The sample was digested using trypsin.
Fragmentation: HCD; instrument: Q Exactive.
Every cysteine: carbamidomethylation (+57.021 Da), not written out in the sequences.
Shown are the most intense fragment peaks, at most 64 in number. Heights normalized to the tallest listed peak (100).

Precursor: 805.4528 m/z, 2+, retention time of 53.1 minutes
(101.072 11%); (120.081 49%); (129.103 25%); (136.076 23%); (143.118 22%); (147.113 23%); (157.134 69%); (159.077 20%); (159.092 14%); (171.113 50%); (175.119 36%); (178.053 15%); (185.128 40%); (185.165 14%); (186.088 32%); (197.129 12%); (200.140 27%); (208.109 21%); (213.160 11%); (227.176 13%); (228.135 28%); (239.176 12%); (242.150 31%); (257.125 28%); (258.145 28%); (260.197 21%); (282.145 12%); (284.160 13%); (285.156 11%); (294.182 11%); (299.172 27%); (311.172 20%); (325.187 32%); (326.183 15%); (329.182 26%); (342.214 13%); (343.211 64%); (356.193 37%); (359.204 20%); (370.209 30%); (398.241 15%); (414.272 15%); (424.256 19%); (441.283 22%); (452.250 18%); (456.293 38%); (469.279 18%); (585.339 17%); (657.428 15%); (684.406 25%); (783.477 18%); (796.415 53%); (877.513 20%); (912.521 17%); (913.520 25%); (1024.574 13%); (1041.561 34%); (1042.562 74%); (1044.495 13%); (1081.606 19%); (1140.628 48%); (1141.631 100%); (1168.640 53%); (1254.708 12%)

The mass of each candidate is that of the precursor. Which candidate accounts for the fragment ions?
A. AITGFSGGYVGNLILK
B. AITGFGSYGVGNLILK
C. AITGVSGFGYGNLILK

Candidate C. Matched b and y fragment ions: 4 for A, 4 for B and 8 for C.

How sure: very high, 98%
Annotation:
a2: 157.134
y11: 1168.640
imm(F): 120.081
b2: 185.128
b4-H2O: 325.187
int. TGV: 258.145
y1-H2O: 129.103
imm(Y): 136.076
y1: 147.113
y2: 260.197
y8: 877.513
b5-H2O: 424.256
y10: 1081.606
y6: 657.428
int. GNLI: 398.241
y9: 1024.574
int. GNL: 285.156
Likely co-fragmented peptide: VAANIVEEVVEIPAR (2+), giving b2 171.113, y1 175.119, b3 242.150, y3 343.211, b4 356.193, y4 456.293, b5 469.279, y5 585.339, y6 684.406, y7 783.477, y8 912.521, y9 1041.561, y10 1140.628